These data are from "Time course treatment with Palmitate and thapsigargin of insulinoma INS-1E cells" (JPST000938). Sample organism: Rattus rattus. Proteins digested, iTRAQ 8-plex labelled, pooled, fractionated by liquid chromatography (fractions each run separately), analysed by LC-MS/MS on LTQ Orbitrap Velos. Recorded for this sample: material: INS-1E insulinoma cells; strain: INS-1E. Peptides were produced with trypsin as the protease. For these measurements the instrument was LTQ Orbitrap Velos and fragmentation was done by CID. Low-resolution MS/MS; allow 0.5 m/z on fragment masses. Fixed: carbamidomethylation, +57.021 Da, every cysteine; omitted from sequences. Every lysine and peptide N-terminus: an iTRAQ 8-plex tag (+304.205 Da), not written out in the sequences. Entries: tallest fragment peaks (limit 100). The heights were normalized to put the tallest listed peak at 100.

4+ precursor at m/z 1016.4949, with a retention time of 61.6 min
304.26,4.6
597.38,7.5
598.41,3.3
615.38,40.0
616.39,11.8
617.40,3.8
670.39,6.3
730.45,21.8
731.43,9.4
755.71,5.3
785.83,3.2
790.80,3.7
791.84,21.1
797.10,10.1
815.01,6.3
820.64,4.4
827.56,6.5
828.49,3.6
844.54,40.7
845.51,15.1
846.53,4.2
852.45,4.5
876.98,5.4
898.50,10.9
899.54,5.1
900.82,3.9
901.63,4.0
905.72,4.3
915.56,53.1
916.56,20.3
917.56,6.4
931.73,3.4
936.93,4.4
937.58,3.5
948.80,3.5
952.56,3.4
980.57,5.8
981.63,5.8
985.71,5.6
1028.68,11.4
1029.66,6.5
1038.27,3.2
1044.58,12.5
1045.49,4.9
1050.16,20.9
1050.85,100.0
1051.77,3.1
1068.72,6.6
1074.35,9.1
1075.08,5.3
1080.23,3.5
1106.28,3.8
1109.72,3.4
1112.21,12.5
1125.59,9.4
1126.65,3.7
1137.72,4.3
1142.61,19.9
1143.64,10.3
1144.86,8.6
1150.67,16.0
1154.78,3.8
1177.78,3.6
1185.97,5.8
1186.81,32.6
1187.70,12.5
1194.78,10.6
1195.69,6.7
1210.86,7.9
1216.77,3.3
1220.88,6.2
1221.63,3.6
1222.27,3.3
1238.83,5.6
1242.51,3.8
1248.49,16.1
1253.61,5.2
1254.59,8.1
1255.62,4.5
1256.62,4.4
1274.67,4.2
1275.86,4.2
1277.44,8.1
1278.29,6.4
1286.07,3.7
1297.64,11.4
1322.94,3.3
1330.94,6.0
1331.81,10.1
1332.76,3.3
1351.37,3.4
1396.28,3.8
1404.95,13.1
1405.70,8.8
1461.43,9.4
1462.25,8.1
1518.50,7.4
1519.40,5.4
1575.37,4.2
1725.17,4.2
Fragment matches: 304.26 (y2); 615.38 (y5); 730.45 (y6); 844.54 (y7); 915.56 (y8); 1028.68 (y9); 1142.61 (y10); 1277.44 (y22 2+); 1194.78 (b15 2+); 1274.67 (b16 2+); 1404.95 (b18 2+); 1461.43 (b19 2+); 1518.50 (b20 2+); 597.38 (y5-H2O); 898.50 (y8-NH3); 1125.59 (y10-NH3); 1216.77 (b5-NH3); 616.39 (y5 isotope); 731.43 (y6 isotope); 845.51 (y7 isotope); 899.54 (y8-NH3 isotope); 916.56 (y8 isotope); 1029.66 (y9 isotope); 1126.65 (y10-NH3 isotope); 1143.64 (y10 isotope)
Ranked matches:
- FFKSDFEENGSM(+31.99)DNVCLFLNLANDPTIER, 0.85
Molecular formula: C164[13C]14H272N44[15N]2O58S2
Calculated mass: 4061.9600 Da
Matched intensity: 38%
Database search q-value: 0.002
Protein: V-type proton ATPase subunit B, brain isoform (Atp6v1b2, P62815)
Observed mass: 4061.950 Da
Residues the ladder does not order: F1-E7, E8-V15, L17-F18, P25-I27, E28-R29